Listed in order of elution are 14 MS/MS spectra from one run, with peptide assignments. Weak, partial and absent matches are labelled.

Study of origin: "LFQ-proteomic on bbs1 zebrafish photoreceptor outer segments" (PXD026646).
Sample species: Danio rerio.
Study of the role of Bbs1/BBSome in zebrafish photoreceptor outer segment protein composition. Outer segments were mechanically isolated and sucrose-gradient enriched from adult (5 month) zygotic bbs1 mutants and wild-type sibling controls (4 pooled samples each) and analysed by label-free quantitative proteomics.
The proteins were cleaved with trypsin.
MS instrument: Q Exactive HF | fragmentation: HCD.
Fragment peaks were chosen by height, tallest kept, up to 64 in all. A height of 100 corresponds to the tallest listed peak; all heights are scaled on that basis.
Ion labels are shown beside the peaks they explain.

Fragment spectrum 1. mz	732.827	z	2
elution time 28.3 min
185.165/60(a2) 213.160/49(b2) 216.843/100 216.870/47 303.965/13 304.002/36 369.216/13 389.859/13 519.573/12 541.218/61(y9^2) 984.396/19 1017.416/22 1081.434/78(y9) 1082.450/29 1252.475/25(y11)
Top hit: VLGNPSNEDMNM(ox)K
Confidence: less likely
Other candidates: VLGNPSNEDM(ox)NMK - less likely
Localization is not certain.

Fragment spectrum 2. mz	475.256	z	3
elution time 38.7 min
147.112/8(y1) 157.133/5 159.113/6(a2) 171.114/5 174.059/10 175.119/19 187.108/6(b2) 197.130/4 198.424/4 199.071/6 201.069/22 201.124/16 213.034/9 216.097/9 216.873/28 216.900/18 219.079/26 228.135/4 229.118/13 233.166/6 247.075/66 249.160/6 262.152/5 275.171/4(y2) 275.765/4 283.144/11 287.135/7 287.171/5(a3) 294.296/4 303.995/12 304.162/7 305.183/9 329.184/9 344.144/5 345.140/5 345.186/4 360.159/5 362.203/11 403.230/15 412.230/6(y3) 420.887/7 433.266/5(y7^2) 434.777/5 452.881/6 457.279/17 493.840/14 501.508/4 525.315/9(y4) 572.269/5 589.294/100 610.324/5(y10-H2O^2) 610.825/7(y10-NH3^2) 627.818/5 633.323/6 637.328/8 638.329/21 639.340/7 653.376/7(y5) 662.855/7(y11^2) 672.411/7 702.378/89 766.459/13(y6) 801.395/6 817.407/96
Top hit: VSQEDVLQLHQK
Confidence: highly likely
Theoretical neutral mass: 1422.7467 Da
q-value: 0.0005
Protein: Proteasome subunit beta (psmb5, Q6IQD0)
Taxon: Danio rerio
Order not fixed by the main ion series: Q3-D5
Another precursor seems to contribute: MDIDAVER [z=2] - 175.119 = y1; 247.075 = b2; 304.162 = y2; 360.159 = b3; 403.230 = y3; 589.294 = y5; 702.378 = y6; 817.407 = y7

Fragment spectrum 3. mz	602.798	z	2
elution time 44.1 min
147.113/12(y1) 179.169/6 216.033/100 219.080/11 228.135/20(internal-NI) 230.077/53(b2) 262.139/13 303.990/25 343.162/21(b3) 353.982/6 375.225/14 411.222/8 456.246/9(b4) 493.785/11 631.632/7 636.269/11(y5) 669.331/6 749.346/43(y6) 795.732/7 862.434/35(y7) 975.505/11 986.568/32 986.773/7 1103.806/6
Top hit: DNIIIEC(cam)EAK
Confidence: almost certain
Theoretical neutral mass: 1203.5805 Da
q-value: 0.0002
Protein: Neural cell adhesion molecule L1 (nfasca, A0AB32U331)
Taxon: Danio rerio
Order not fixed by the main ion series: D1-N2, E6-A9

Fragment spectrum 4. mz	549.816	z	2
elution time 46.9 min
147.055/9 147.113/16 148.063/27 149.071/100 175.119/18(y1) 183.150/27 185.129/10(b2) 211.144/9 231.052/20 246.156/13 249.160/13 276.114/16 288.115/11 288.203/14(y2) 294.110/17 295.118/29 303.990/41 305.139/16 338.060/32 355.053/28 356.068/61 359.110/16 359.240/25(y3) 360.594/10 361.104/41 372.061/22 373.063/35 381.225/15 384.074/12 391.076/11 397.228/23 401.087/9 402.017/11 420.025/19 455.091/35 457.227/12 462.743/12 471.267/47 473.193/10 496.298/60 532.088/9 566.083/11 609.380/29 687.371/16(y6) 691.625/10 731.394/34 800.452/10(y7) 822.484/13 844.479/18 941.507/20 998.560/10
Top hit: LANIQEAALR
Confidence: highly likely
Theoretical neutral mass: 1097.6193 Da
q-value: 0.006
Protein: Arginine--tRNA ligase, cytoplasmic (rars1, Q7ZVF4)
Taxon: Danio rerio
Order not fixed by the main ion series: L1-A2, Q5-A7

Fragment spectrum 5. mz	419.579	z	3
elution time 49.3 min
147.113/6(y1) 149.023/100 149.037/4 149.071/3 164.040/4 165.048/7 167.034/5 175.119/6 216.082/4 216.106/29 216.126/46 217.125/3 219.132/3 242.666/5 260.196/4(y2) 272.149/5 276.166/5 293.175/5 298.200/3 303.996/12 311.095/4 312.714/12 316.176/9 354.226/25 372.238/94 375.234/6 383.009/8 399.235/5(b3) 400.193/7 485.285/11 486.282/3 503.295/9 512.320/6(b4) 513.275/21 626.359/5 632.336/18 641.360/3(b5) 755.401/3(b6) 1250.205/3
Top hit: IRELENELIK
Confidence: highly likely
Theoretical neutral mass: 1255.7136 Da
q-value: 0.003
Protein: Ubiquitin-like modifier-activating enzyme 5 (uba5, X1WER2)
Taxon: Danio rerio
Order not fixed by the main ion series: I1-E3, E7-L8
Another precursor seems to contribute: RENLLEQVTR [z=3] - 175.119 = y1; 276.166 = y2; 375.234 = y3; 400.193 = b3; 503.295 = y4; 513.275 = b4; 626.359 = b5; 632.336 = y5

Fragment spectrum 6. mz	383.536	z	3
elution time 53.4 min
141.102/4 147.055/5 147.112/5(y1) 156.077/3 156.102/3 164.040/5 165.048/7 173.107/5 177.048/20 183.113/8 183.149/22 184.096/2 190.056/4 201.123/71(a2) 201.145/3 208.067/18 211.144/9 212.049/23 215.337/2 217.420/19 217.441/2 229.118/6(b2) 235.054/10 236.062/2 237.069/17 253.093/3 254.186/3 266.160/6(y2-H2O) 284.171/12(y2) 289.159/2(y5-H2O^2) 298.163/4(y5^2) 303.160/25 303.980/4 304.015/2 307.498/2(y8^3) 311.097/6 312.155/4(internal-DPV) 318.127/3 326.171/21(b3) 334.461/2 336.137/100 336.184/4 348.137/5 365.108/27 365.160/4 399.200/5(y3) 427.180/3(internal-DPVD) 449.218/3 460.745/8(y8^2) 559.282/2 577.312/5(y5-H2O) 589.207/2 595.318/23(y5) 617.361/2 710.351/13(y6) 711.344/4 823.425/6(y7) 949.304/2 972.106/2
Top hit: DLPLDPVDHK
Confidence: almost certain
Theoretical neutral mass: 1147.5873 Da
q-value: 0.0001
Protein: Neural cell adhesion molecule L1 (nfasca, A0AB32U331)
Taxon: Danio rerio
Order not fixed by the main ion series: D1-L2, P6-V7

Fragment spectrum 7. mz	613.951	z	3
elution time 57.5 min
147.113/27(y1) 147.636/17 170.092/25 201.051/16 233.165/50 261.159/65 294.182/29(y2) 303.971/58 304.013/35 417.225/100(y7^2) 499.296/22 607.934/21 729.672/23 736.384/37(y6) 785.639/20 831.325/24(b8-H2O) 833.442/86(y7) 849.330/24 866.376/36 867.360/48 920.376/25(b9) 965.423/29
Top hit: SGSTHEYSASPDDLVFK
Confidence: highly likely
Theoretical neutral mass: 1838.8323 Da
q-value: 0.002
Protein: Carboxypeptidase E (cpe, Q6NSM5)
Taxon: Danio rerio
Order not fixed by the main ion series: S1-A9, D12-V15

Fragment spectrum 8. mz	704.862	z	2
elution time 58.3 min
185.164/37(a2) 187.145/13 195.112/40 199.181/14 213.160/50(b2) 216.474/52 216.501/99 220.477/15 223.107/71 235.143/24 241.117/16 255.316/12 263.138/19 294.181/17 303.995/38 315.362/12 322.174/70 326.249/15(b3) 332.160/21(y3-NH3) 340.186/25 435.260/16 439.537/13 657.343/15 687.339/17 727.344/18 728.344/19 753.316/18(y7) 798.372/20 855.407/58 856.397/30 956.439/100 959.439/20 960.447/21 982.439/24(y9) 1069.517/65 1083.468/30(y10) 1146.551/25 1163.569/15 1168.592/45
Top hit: VLLTTQGTDMMAK
Confidence: highly likely
Theoretical neutral mass: 1407.7102 Da
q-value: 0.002
Protein: Cytoplasmic dynein 1 heavy chain 1 (dync1h1, Q2LEK1)
Taxon: Danio rerio
Order not fixed by the main ion series: V1-L2, T5-Q6, G7-K13

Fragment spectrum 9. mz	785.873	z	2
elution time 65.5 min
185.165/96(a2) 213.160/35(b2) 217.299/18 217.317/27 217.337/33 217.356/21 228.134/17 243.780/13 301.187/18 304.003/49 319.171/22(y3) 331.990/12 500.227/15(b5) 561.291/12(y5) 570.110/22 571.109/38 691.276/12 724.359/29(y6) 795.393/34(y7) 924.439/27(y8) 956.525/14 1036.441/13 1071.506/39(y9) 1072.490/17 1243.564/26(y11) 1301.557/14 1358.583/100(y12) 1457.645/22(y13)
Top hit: IVDGDFEAYEISGR
Confidence: almost certain
Theoretical neutral mass: 1569.7311 Da
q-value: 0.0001
Protein: Dihydropyrimidinase-related protein 1 (crmp1, A0A8M2B701)
Taxon: Danio rerio
Order not fixed by the main ion series: G4-D5, E10-I11, S12-R14

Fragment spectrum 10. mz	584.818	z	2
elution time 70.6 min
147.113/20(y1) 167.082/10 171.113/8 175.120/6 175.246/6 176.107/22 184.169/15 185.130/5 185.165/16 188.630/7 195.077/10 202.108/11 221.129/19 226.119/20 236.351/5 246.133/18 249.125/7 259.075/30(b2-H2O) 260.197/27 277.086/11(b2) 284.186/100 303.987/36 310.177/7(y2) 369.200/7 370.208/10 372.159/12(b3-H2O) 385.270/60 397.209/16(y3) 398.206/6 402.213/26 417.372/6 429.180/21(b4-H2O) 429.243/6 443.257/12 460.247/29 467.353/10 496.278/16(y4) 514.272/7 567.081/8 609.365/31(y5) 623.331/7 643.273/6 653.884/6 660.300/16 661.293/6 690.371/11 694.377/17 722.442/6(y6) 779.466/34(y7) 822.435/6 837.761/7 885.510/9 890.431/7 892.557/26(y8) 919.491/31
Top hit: EM(ox)LGILVSYK
Confidence: almost certain
Theoretical neutral mass: 1167.6209 Da
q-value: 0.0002
Protein: Arrestin 3a, retinal (X-arrestin) isoform X1 (arr3a, A0AC58GJK7)
Taxon: Danio rerio
Order not fixed by the main ion series: E1-M2

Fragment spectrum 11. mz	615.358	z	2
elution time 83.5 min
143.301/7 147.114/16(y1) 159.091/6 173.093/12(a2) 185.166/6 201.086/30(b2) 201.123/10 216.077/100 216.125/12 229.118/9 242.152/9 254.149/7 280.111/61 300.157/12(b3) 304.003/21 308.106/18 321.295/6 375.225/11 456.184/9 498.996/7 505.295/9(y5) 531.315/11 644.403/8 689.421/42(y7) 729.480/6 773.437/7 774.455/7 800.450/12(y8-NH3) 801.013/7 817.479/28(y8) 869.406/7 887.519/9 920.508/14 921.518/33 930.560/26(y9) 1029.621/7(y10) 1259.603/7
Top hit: EAVLQALASTVK
Confidence: almost certain
Theoretical neutral mass: 1228.7027 Da
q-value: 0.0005
Protein: Small ribosomal subunit protein mS39 (ptcd3, Q32LU7)
Taxon: Danio rerio
Order not fixed by the main ion series: E1-A2, A6-L7, A8-V11

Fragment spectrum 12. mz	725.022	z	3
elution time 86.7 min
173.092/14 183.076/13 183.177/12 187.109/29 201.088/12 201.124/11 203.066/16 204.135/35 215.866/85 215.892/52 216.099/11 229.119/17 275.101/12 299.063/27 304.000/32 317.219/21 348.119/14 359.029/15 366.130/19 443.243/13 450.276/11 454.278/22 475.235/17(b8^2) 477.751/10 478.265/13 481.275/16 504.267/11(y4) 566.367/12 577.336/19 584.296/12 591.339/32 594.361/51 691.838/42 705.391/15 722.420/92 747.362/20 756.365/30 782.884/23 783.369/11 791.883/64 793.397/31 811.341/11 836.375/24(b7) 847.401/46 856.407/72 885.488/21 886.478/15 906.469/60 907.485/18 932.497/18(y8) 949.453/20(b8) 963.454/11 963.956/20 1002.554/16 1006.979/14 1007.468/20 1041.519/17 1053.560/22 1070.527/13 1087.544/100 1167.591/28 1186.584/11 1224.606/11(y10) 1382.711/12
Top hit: HHM(ox)TIAEIYESELVDIEK
Confidence: about even
Another precursor seems to contribute: VPLNGIQYSDVEAESQNFLSDHHLGK [z=4] - 204.135 = y2; 317.219 = y3; 454.278 = y4; 591.339 = y5; 594.361 = b6; 722.420 = b7; 793.397 = y7; 885.488 = b8; 1087.544 = b10; 1167.591 = y10

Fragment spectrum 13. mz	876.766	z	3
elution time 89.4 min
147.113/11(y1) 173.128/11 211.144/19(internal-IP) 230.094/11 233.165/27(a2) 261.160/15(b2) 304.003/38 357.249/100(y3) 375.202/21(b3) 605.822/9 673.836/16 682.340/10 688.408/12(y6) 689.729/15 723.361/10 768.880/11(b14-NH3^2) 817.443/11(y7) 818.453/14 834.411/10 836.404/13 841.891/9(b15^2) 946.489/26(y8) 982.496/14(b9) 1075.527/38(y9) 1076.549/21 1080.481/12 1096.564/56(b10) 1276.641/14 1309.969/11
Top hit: LFNISGHVNNPC(cam)TVEEEMSIPLK
Confidence: highly likely
Theoretical neutral mass: 2627.2724 Da
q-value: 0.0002
Protein: NADH dehydrogenase [ubiquinone] flavoprotein 1, mitochondrial (ndufv1, Q6AZA2)
Taxon: Danio rerio
Order not fixed by the main ion series: L1-F2, I4-N9, P11-V14, M18-I20, P21-L22

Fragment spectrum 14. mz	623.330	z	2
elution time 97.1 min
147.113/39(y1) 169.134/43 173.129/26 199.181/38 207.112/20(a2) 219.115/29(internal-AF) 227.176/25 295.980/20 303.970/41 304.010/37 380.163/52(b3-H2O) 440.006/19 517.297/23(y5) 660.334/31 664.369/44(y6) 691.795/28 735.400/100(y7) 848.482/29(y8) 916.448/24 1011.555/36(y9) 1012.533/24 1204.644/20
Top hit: FSYLAFIEGAK
Confidence: almost certain
Theoretical neutral mass: 1244.6441 Da
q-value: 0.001
Protein: protein-tyrosine-phosphatase (ptpn1, Q7ZWI6)
Taxon: Danio rerio
Order not fixed by the main ion series: F1-S2, I7-A10